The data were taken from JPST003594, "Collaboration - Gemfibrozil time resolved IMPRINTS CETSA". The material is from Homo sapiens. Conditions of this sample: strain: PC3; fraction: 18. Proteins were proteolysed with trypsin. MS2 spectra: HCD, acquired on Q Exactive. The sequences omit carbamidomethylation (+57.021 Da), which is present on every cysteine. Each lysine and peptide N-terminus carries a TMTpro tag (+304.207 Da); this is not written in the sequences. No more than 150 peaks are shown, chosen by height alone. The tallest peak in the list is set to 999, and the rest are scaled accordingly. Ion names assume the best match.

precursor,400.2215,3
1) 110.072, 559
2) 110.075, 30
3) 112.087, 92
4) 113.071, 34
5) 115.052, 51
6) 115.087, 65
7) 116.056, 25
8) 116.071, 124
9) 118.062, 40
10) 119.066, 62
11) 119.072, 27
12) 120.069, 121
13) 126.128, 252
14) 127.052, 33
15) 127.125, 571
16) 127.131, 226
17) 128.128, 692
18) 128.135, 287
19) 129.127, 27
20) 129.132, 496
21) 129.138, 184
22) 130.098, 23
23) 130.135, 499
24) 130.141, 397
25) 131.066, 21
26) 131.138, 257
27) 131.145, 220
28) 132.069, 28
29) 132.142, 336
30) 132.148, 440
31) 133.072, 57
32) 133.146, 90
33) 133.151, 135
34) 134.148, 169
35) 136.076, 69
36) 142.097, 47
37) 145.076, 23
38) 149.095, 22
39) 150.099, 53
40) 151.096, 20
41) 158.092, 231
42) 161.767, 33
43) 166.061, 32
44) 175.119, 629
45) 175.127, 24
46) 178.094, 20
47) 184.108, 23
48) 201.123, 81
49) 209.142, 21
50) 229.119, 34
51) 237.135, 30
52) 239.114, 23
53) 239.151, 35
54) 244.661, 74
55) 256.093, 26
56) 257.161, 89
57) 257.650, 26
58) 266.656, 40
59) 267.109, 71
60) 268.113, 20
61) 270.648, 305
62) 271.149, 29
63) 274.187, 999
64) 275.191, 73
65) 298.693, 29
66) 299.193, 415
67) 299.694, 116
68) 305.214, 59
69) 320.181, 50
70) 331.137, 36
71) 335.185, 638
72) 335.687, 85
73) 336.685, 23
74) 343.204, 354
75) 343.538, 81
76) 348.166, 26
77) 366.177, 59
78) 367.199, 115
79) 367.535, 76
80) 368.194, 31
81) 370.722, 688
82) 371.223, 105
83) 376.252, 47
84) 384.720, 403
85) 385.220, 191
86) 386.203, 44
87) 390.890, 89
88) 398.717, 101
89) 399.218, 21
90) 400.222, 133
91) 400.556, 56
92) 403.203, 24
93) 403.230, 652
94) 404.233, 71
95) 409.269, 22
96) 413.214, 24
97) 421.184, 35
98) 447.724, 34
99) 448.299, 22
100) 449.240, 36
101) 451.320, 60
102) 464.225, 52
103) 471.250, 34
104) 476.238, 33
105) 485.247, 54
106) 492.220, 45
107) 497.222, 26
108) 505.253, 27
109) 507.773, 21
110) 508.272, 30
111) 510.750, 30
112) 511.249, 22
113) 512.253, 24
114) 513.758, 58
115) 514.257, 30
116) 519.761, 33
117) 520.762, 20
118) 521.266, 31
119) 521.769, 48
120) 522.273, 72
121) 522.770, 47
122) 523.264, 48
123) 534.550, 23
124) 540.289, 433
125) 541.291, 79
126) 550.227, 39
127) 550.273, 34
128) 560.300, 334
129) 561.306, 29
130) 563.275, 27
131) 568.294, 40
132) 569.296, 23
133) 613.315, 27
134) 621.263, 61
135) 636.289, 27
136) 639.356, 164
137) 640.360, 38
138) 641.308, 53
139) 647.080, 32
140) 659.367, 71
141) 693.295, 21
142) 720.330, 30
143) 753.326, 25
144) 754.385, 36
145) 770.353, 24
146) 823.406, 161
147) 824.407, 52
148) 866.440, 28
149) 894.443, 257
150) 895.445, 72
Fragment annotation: 110.072 [immonium H] | 112.087 [immonium R-NH3] | 126.128 [reporter] | 127.125 [reporter] | 127.131 [reporter] | 128.128 [reporter] | 128.135 [reporter] | 129.127 [reporter] | 129.132 [reporter] | 129.138 [reporter] | 130.135 [reporter] | 130.141 [reporter] | 131.138 [reporter] | 131.145 [reporter] | 132.142 [reporter] | 132.148 [reporter] | 133.146 [reporter] | 133.151 [reporter] | 134.148 [reporter] | 158.092 [y1-NH3] | 175.119 [y1] | 201.123 [int EV-CO] | 209.142 [int VH-CO] | 229.119 [int EV] | 237.135 [int VH] | 239.114 [int HE-CO] | 257.161 [y2-NH3] | 267.109 [int HE] | 268.113 [int HE M+1] | 270.648 [y4 2+] | 271.149 [y4 2+ M+1] | 274.187 [y2] | 275.191 [y2 M+1] | 305.214 [whole tag] | 320.181 [y5 2+] | 348.166 [int VHE-H2O] | 366.177 [int VHE] | 376.252 [b1] | 385.220 [y3-H2O] | 386.203 [y3-NH3] | 400.222 [prec 3+] | 400.556 [prec 3+ M+1] | 403.203 [y7-H2O 2+] | 403.230 [y3] | 404.233 [y3 M+1] | 421.184 [int S[-18.0106]DVH] | 522.273 [y4-H2O] | 523.264 [y4-NH3] | 540.289 [y4] | 541.291 [y4 M+1] | 560.300 [b3] | 561.306 [b3 M+1] | 639.356 [y5] | 640.360 [y5 M+1] | 659.367 [b4] | 754.385 [y6] | 823.406 [y7] | 824.407 [y7 M+1]
Assignment: AS[-18.0106]DVHEVR [0.85]; something unlisted [0.15]
Modified residues: dehydration on S2; Formula: C45[13C]7H84N14[15N]2O16; Calculated monoisotopic mass: 1197.6427 Da; Precursor mass error: -0.0 ppm; Bond coverage: 7 of 7; Taxon: Homo sapiens